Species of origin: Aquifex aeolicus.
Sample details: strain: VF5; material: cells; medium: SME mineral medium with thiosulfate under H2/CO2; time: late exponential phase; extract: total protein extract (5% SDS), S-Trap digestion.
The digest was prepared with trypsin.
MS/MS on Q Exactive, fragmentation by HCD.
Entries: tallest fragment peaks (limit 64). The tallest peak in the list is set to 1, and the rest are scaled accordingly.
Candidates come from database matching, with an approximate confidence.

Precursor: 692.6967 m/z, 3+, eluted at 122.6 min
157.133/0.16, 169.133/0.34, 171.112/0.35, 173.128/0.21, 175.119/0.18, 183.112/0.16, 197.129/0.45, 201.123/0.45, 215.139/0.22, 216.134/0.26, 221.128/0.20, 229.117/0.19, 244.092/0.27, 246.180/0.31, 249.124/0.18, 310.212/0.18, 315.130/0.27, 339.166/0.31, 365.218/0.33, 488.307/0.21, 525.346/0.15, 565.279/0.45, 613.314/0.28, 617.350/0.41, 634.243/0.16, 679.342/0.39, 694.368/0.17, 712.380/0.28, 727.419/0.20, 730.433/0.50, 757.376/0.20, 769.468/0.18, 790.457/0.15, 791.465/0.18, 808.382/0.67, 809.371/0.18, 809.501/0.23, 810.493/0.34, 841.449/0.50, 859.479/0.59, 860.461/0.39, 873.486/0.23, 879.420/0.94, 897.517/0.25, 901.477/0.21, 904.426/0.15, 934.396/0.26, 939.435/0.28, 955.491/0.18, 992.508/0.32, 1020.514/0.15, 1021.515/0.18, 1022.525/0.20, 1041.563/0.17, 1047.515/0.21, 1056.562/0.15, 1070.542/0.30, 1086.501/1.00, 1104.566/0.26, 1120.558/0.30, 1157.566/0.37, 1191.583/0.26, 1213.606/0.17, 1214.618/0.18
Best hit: SKPVIMASAAGGM[Oxidation]EIEEIVK - tentative, 50%; alternatively SKPVIM[Oxidation]ASAAGGMEIEEIVK - tentative, 50%
Localization is not certain.
Protein match: Succinate--CoA ligase [ADP-forming] subunit beta (sucC, O67546)
Neutral mass: 2075.068 Da
Annotated peaks (first sequence):
* 246.18 = y(2)
* 488.31 = y(4)
* 617.35 = y(5)
* 730.43 = y(6)
* 859.48 = y(7)
* 1120.56 = y(10)
* 1191.58 = y(11)
* 216.13 = b(2)
* 525.35 = b(5)
* 727.42 = b(7)
* 1056.56 = y(10)-64